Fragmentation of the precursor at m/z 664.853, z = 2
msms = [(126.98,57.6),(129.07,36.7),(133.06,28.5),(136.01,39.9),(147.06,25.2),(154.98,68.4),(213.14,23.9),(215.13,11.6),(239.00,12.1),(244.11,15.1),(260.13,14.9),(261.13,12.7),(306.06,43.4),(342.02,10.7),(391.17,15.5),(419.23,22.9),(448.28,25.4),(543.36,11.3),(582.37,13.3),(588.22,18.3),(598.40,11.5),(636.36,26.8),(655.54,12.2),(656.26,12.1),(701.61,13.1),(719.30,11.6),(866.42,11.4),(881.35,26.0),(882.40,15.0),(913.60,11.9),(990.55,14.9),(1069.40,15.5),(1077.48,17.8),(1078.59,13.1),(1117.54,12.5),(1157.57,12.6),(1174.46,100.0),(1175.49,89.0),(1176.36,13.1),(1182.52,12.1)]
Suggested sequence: GPPSSAIRDMGIK (confidence 99%)
Mods: none | Explained intensity: 63% | Backbone bonds with an ion: 8 of 12 | Precursor neutral mass: 1327.691 Da | Peptide ends: one end was not made by the enzyme | Order not fixed by the main ion series: S5-I7, R8-D9, M10-G11
Peak assignments: 126.98 = a2; 129.07 = y1-H2O; 147.06 = y1; 154.98 = b2; 260.13 = y2; 448.28 = y4; 588.22 = y11²⁺; 636.36 = y12²⁺; 719.30 = y6; 881.35 = b9; 882.40 = b9 M+1; 990.55 = y9; 1069.40 = b11; 1077.48 = y10; 1078.59 = y10 M+1; 1157.57 = y11-NH3; 1174.46 = y11; 1175.49 = y11 M+1; 1182.52 = b12

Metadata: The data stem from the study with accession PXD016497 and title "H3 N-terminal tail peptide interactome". This one is from Xenopus laevis. Experimental condition: material: egg extract; extract: biotinylated H3.3 N-terminal tail peptide pull-down, streptavidin beads. The peptides come from proteins digested with trypsin. The measurements used Orbitrap Fusion as the mass spectrometer and HCD for fragmentation. Low-resolution MS/MS; allow 0.5 m/z on fragment masses.